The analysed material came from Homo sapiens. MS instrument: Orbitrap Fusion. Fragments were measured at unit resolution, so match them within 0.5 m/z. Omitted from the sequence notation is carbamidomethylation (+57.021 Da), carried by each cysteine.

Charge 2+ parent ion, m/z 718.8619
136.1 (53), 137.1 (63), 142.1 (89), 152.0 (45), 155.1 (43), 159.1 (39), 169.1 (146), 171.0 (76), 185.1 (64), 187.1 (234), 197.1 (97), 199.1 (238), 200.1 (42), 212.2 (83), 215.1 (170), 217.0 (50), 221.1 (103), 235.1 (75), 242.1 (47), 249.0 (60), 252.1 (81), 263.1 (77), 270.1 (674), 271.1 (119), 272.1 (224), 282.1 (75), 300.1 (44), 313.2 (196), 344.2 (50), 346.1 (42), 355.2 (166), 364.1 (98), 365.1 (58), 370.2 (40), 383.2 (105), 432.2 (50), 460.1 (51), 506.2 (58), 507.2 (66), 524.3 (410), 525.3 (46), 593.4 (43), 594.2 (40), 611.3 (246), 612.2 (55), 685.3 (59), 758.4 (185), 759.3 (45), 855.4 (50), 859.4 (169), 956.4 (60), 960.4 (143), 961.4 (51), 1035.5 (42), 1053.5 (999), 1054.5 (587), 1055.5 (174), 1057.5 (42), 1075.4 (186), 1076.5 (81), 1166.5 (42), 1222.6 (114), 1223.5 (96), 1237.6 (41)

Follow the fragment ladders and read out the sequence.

The neutral mass of the precursor (m/z 718.8619, 2+) is 1435.709 Da.

y series, reading in from the C-terminus, initial value water plus a proton (19.018):
y? 155.1: +136.1 = a stretch that the mass alone does not identify
y? 212.2: +57.1 = G
y? 313.2: +101.0 = T
y? 524.3: +211.1 = a gap that may be N + P (this step gives no order)
y? 611.3: +87.0 = S
y? 758.4: +147.1 = F
y? 859.4: +101.0 = T
y? 960.4: +101.0 = T
y? 1075.4: +115.0 = D
y? 1222.6: +147.2 = F
Gap between the last y ion and the whole peptide (MH+): 214.1 = a gap that may be D + V, or L/I + T (this step gives no order)

Combined: <gap 214.1>FDTTFS<gap 211.1>TG<gap 136.1>. These steps give only the mass of each gap.

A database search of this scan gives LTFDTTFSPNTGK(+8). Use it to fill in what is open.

Gap 214.1 -> LT (214.132)
Gap 211.1 -> PN (211.096)
Gap 136.1 -> K(+8) (136.109)
Calculated mass 1435.707 Da; observed 1435.709 Da.

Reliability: 99%
Annotation: {"137.1": "y(1)-H2O", "155.1": "y(1)", "187.1": "a(2)", "197.1": "b(2)-H2O", "212.2": "y(2)", "215.1": "b(2)", "313.2": "y(3)", "344.2": "b(3)-H2O", "460.1": "b(4)-NH3", "506.2": "y(5)-H2O", "507.2": "y(5)-NH3", "524.3": "y(5)", "525.3": "y(5) iso1", "593.4": "y(6)-H2O", "611.3": "y(6)", "612.2": "y(6) iso1", "758.4": "y(7)", "759.3": "y(7) iso1", "859.4": "y(8)", "960.4": "y(9)", "961.4": "y(9) iso1", "1057.5": "y(10)-H2O", "1075.4": "y(10)", "1076.5": "y(10) iso1", "1222.6": "y(11)", "1223.5": "y(11) iso1"}